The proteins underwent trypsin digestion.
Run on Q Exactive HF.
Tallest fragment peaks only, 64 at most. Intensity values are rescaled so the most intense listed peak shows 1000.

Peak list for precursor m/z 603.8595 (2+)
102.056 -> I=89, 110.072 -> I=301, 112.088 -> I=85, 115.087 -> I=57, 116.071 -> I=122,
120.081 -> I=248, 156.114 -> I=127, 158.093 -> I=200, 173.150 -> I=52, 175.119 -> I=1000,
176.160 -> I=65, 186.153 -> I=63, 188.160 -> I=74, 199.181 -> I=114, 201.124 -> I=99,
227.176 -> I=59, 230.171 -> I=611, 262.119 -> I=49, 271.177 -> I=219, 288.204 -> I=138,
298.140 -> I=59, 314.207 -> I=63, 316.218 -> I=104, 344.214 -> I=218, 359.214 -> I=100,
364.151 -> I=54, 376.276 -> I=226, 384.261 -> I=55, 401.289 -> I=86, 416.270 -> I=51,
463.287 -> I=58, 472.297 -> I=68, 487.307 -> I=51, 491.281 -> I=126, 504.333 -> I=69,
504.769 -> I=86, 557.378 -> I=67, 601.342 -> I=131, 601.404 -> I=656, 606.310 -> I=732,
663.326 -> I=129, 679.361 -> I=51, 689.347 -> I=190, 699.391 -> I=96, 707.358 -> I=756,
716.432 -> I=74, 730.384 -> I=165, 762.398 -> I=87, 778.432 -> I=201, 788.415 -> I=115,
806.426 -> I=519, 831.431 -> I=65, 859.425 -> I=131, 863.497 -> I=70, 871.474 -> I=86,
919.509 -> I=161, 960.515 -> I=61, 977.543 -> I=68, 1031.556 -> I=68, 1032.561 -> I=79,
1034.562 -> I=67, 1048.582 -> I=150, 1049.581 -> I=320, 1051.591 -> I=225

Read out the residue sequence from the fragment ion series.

With m/z 603.8595 and charge 2+, the precursor has a neutral mass of 1205.704 Da.

Starting from water plus a proton (19.018), the y series reads from the C-terminus:
y1 175.119: +156.101 = R
y2 288.204: +113.085 = L/I
y3 401.289: +113.085 = L/I
y5 601.404: +200.115 = a gap (could be L/I + S, or T + V, in either order)
y6 716.432: +115.028 = D
y7 863.497: +147.065 = F
Subtracting the last y ion from MH+: 343.21 = N with the terminal +229.16

b-ion ladder, read starting at the N-terminus, from a single proton (1.007):
b1 344.214: +343.207 = N with the terminal +229.16
b2 491.281: +147.067 = F
b3 606.310: +115.029 = D
b4 707.358: +101.048 = T
b5 806.426: +99.068 = V
b6 919.509: +113.083 = L/I
How far from the last b ion to MH+ minus water? 269.19 = a gap (could be L/I + R, in either order)

(tmt)-NFDTVIIR matches; calculated mass 1205.697 Da. Note that the steps do not separate L from I.

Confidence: confident, 99%
Peaks accounted for: 112.09 (imm. R-NH3) | 120.08 (imm. F) | 158.09 (y1-NH3) | 175.12 (y1) | 199.18 (internal II-CO) | 201.12 (internal TV) | 227.18 (internal II) | 230.17 (tag ion) | 271.18 (y2-NH3) | 288.20 (y2) | 314.21 (internal TVI) | 316.22 (a1) | 344.21 (b1) | 364.15 (internal FDT) | 384.26 (y3-NH3) | 401.29 (y3) | 463.29 (a2) | 491.28 (b2) | 601.40 (y5) | 606.31 (b3) | 679.36 (a4) | 689.35 (b4-H2O) | 707.36 (b4) | 716.43 (y6) | 778.43 (a5) | 788.42 (b5-H2O) | 806.43 (b5) | 863.50 (y7) | 919.51 (b6)